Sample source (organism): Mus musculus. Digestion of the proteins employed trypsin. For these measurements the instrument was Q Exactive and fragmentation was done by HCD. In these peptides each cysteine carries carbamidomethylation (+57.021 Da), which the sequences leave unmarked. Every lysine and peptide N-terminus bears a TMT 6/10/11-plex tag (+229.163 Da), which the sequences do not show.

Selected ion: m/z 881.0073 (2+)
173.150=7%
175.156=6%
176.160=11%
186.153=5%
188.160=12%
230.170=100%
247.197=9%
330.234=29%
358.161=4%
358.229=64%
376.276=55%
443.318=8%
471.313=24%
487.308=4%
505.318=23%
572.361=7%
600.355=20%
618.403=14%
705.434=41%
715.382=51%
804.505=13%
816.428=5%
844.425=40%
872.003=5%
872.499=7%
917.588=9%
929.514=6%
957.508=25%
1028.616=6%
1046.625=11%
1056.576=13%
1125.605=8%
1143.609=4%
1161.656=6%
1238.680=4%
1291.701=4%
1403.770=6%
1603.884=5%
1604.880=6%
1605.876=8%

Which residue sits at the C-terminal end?
Lysine, symbol K.

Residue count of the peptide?
11 residues.

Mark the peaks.
  376.276 y(1)
  505.318 y(2)
  618.403 y(3)
  705.434 y(4)
  804.505 y(5)
  917.588 y(6)
  1046.625 y(7)
  1161.656 y(8)
  358.229 b(1)
  471.313 b(2)
  600.355 b(3)
  715.382 b(4)
  844.425 b(5)
  957.508 b(6)
  1056.576 b(7)
  1143.609 b(8)
  487.308 y(2)-18
  1028.616 y(7)-18
  1125.605 b(8)-18
  1238.680 b(9)-18
  330.234 a(1)
  443.318 a(2)
  572.361 a(3)
  816.428 a(5)
  929.514 a(6)
  872.003 prec-18^2+
  872.499 prec-17^2+
  358.161 LED internal
  230.170 whole tag

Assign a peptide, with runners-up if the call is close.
{"QLEDELVSLQ[+0.9840]K": "almost certain, 99%"}

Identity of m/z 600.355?
The identity of the m/z 600.355 peak is b(3): the first 3 residues (QLE), charge 1+.

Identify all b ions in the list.
b1, b2, b3, b4, b5, b6, b7 and b8.